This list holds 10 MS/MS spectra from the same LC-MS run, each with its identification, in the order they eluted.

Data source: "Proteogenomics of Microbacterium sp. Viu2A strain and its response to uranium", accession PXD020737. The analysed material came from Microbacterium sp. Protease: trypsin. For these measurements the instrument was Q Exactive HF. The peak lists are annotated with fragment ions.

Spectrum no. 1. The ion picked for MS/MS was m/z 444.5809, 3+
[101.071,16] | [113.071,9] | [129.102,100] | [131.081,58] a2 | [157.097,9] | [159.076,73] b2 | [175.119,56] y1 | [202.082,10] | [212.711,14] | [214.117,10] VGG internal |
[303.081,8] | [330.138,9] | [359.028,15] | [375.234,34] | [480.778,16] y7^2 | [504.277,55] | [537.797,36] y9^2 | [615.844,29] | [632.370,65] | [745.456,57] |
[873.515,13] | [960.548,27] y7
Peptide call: GTVGGRSRTWVR (good, 90%)
Chemical formula: C56H94N22O16
Source protein: Transcriptional regulator (F6W70_06865, A0A4Y4B495)

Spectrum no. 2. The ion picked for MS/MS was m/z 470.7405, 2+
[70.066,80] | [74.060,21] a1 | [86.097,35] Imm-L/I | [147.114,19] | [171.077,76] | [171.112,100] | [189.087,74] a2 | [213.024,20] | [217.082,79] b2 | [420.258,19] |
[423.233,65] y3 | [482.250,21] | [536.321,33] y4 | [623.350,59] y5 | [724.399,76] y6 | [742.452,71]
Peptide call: TDTSIFTR (firm, 99%)
Chemical formula: C40H65N11O15
Source protein: HIT domain-containing protein (NMQ05_07875, A0ACD4BAW4)

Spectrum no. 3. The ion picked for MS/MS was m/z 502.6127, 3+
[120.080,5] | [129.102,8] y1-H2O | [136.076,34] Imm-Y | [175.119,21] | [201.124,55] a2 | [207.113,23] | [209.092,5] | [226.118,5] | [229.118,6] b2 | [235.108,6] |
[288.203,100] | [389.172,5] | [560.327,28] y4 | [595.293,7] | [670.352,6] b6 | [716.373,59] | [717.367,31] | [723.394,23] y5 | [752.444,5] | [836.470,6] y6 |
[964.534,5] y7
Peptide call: DINKAQIYAWRK (good, 90%)
Chemical formula: C69H108N20O18

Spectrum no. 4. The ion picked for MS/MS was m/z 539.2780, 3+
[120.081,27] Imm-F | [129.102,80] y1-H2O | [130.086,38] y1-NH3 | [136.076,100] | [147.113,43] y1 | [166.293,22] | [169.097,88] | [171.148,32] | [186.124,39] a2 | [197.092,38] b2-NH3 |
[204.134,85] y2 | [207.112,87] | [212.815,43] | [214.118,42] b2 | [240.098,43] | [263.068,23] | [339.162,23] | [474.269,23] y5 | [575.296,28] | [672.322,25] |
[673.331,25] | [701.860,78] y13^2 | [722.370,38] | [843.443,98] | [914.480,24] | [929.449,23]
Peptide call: VNPGNIREFDGNVGK (good, 90%)
Chemical formula: C69H110N22O23
Source protein: Flavodoxin-dependent (E)-4-hydroxy-3-methylbut-2-enyl-diphosphate synthase (ispG, A0ACD4B218)

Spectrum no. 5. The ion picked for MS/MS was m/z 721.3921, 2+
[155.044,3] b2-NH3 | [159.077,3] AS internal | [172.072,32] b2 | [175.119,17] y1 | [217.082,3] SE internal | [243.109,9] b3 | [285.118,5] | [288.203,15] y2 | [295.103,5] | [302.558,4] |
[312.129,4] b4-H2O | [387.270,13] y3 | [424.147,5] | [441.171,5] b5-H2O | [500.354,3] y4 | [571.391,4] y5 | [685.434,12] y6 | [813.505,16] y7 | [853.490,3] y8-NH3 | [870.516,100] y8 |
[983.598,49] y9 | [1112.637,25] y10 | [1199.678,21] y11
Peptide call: GNASELGQNALVIR (firm, 99%)
Chemical formula: C60H104N20O21
Source protein: Glucose-6-phosphate dehydrogenase (zwf, A0ACD4BAP3)

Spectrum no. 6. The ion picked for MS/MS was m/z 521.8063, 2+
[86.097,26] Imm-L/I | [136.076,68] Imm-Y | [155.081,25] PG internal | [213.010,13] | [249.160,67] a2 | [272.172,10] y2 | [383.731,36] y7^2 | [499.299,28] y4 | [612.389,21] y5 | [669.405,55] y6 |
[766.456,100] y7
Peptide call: YLPGINLPR (firm, 99%)
Chemical formula: C49H79N13O12

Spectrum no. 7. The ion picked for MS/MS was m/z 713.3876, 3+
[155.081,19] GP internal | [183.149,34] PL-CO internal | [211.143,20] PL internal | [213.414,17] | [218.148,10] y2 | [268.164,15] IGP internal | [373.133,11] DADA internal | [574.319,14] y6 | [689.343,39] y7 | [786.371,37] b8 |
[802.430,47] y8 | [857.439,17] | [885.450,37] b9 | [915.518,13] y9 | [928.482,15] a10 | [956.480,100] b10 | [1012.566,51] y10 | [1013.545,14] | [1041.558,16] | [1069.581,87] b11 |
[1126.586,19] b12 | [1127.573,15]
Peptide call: IGRGTEDGVAIGPLIDADAVAK (good, 90%)
Chemical formula: C92H156N26O32
Source protein: NAD-dependent succinate-semialdehyde dehydrogenase (NMQ05_14295, A0ACD4B3R4)

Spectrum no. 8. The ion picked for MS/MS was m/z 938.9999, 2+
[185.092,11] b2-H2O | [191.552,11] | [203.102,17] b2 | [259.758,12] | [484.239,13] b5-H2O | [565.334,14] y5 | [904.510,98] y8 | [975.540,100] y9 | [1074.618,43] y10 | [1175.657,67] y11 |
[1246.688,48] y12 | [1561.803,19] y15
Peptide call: TTIDAEATVAPLEFAVTK (good, 90%)
Chemical formula: C84H137N19O29

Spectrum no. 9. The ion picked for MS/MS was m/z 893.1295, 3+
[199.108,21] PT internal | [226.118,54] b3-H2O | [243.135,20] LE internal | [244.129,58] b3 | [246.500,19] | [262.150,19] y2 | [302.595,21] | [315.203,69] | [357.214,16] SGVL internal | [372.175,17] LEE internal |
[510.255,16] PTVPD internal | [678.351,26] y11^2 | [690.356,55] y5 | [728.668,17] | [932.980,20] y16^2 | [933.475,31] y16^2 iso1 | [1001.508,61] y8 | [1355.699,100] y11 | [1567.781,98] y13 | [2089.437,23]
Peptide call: VSGVLEEVPTVPDPEKPVDLWESR (good, 90%)
Chemical formula: C120H189N29O40

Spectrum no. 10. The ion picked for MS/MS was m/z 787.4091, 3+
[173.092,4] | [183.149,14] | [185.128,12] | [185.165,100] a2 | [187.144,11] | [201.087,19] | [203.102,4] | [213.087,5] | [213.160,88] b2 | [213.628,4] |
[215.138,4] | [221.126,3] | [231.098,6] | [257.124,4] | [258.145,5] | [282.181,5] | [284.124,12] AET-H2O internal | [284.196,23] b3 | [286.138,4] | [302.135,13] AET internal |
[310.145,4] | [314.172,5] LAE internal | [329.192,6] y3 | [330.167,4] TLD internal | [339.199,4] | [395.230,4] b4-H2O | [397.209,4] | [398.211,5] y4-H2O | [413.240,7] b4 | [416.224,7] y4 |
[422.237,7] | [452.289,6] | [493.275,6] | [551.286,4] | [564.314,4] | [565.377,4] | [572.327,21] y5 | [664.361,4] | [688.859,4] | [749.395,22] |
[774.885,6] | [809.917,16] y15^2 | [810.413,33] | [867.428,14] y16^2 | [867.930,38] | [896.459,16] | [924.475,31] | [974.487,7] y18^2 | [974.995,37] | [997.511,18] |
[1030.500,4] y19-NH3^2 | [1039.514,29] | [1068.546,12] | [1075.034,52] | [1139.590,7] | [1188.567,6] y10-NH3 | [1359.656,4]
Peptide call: VLAETLDAATGIFLEEDRSPGR (good, 90%)
Chemical formula: C102H166N28O36